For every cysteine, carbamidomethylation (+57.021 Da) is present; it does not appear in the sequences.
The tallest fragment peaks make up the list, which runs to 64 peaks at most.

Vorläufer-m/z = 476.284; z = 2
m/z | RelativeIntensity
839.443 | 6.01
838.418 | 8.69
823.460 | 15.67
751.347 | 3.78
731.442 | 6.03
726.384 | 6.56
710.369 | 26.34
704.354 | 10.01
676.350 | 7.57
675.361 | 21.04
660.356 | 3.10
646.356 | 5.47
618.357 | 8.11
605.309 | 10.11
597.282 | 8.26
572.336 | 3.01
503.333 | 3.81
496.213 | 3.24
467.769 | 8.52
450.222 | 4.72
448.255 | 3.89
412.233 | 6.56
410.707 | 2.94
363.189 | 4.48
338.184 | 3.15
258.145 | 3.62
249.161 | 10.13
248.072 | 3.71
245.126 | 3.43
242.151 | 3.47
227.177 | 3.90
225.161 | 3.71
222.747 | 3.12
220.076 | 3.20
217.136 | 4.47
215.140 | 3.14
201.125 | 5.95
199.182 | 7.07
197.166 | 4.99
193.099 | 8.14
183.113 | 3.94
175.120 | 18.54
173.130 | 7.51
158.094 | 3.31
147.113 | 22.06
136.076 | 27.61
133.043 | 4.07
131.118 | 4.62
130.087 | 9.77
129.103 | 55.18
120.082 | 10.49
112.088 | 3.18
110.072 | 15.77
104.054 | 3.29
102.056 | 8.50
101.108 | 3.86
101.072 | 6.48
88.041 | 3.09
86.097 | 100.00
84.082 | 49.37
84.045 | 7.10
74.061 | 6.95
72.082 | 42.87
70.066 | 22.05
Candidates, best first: {"KLLFSSEK": "99%"}
Modified residues: none
Molecular formula: C44H74N10O13
Theoretical neutral mass: 950.5437 Da
Bond coverage: 5 of 7
From protein: Ubiquitin carboxyl-terminal hydrolase MINDY-3 (MINDY3, Q9H8M7)
Position in protein: 64-71
Organism: Homo sapiens
Neutral mass: 950.553 Da
Residues the ladder does not order: L3-F4, S6-E7
Assignments: 147.113 [y1], 363.189 [y3], 450.222 [y4], 710.369 [y6], 823.460 [y7], 412.233 [y7^2], 129.103 [y1-18], 130.087 [y1-17], 258.145 [y2-18], 225.161 [b2-17], 101.108 [a1], 467.769 [precursor-17^2], 84.045 [immonium E-18], 84.082 [immonium K-17], 86.097 [immonium L/I], 102.056 [immonium E], 120.082 [immonium F]

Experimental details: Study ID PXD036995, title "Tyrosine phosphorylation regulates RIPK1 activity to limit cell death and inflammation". Sample source (organism): Homo sapiens. Recorded for this sample: strain: HEK293T; material: cells; genotype: overexpression of Flag-tagged human RIPK1; treatment: anti-Flag pull-down of Flag-RIPK1; extract: anti-Flag immunoprecipitate, in-gel tryptic digest. enzyme=trypsin. Data were collected with HCD fragmentation on Orbitrap Fusion.